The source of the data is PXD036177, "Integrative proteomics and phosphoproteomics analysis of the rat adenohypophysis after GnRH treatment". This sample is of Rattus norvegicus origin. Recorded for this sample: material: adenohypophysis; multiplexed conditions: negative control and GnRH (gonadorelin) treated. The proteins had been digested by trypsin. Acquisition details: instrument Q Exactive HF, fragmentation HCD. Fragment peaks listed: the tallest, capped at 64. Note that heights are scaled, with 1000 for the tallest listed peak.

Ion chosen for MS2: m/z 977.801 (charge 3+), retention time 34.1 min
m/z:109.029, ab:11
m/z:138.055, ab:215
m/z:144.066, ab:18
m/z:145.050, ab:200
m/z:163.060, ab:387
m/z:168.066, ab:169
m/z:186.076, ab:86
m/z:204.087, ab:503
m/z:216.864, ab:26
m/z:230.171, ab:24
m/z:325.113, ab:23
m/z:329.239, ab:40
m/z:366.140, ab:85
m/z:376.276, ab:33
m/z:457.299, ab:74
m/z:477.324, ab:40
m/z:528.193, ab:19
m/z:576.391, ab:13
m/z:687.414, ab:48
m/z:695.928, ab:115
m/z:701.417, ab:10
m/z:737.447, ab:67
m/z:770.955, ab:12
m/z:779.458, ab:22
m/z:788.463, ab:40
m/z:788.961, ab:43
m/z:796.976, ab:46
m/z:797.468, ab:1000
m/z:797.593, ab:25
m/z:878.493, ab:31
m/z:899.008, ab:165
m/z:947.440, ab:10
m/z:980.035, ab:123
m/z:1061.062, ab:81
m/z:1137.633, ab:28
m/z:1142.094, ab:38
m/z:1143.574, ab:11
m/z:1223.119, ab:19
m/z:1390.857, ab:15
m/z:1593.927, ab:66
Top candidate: [TMT6plex]-VQPFN[Glycan:HexNAc2Hex7]VTK[TMT6plex] [very likely]
Modified residues: a TMT 6/10/11-plex tag on the N-terminus, an N-glycan of composition HexNAc2Hex7 on N5 and a TMT 6/10/11-plex tag on K8
Calculated mass: 2930.3671 Da
Assignments:
ion	m/z
HexNAc fragment oxonium	138.055
HexNAc fragment oxonium	144.066
HexNAc-2H2O oxonium	168.066
HexNAc-H2O oxonium	186.076
HexNAc oxonium	204.087
whole tag	230.171
b1	329.239
HexHexNAc oxonium	366.140
y1	376.276
b2	457.299
y2	477.324
Hex2HexNAc oxonium	528.193
y3	576.391
Y0^2+	695.928
b4	701.417
Y1^2+	797.468
Y2^2+	899.008
Y3^2+	980.035
Y4^2+	1061.062
Y5^2+	1142.094
Y0	1390.857
Y1	1593.927